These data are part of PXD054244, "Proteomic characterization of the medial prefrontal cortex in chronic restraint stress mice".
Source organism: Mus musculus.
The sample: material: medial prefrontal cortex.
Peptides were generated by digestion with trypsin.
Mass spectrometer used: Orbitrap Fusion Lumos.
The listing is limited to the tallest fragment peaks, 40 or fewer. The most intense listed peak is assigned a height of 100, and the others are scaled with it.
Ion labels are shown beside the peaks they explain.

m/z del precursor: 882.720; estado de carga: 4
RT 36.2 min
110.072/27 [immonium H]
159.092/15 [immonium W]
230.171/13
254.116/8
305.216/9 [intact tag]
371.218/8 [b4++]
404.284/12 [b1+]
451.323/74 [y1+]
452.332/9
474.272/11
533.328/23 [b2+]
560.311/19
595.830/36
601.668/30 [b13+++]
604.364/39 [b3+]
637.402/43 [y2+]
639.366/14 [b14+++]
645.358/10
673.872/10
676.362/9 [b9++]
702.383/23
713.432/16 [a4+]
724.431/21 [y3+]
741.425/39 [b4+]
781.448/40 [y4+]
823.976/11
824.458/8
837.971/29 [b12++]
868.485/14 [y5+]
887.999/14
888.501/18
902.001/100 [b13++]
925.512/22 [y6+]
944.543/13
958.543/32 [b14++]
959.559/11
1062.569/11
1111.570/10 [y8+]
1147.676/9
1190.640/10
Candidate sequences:
  [TMTpro]-VEAHPENNRPIIQIPSSTEGEGSGSWK[TMTpro] [0.99]
PTMs: a TMTpro tag on the N-terminus and a TMTpro tag on K27
Elemental formula: C141[13C]14H245N39[15N]4O50
Monoisotopic mass: 3526.8302 Da
Matched intensity: 72%
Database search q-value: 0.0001
From protein: Phospholipid phosphatase-related protein type 4 (Plppr4, Q7TME0)
Protein positions: 625-651
Precursor neutral mass: 3526.851 Da